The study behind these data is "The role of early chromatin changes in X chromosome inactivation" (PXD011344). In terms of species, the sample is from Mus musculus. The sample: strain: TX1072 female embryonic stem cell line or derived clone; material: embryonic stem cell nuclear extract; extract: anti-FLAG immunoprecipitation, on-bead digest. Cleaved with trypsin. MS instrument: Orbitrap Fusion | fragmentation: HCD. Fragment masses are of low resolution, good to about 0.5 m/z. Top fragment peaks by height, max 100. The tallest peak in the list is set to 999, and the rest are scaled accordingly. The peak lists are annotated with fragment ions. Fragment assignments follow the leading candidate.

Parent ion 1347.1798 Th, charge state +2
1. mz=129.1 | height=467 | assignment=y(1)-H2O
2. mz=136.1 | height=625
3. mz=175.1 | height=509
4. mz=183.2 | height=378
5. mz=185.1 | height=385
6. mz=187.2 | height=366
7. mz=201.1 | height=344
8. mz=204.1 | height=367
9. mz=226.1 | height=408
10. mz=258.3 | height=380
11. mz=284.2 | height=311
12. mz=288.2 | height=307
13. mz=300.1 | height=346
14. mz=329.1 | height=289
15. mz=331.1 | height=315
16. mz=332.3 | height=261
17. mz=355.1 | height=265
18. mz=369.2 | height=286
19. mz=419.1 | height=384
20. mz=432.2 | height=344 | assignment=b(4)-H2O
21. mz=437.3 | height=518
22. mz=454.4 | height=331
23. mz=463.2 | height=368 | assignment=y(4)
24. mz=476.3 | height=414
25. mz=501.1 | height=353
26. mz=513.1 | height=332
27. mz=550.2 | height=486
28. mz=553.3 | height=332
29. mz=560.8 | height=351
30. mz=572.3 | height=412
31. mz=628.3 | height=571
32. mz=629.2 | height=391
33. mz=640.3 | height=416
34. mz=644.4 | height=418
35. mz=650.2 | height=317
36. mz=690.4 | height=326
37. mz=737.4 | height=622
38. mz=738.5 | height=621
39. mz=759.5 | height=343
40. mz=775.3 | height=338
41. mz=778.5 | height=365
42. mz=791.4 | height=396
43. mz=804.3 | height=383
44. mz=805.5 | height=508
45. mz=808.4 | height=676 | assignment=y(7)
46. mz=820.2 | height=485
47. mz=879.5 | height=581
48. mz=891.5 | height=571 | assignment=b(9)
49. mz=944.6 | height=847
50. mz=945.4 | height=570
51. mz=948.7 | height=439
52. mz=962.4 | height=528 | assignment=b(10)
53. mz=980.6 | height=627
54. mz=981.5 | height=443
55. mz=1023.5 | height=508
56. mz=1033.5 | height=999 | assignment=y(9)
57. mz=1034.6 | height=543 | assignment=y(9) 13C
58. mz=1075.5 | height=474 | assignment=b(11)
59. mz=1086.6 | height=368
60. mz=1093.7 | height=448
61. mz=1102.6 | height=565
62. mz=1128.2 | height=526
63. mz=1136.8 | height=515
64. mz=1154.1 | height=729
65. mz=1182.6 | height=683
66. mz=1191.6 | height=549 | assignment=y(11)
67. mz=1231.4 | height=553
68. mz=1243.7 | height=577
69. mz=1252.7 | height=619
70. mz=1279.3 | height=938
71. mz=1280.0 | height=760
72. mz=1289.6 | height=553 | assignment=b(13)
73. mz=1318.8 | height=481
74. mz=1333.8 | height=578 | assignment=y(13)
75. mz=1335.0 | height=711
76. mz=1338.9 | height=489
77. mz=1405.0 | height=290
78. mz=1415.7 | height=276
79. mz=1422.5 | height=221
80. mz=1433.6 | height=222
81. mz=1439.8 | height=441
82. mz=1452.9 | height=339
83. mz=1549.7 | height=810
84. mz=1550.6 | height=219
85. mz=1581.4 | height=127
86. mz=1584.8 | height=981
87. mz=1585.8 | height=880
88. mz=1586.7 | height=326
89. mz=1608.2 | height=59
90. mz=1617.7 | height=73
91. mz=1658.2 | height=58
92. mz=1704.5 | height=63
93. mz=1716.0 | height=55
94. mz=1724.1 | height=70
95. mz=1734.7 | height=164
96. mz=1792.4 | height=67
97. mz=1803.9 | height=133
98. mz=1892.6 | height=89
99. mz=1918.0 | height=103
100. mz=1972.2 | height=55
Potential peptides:
- YNTAADALAALVDAAASAPQMDVSKTK (0.90)
Mods: none
Chemical formula: C115H189N31O41S
Calculated mass: 2692.3378 Da
Cleavages seen: 9 of 26
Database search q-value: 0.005
Protein match: Nuclear receptor corepressor 1 (Ncor1, Q60974)
Observed mass: 2692.345 Da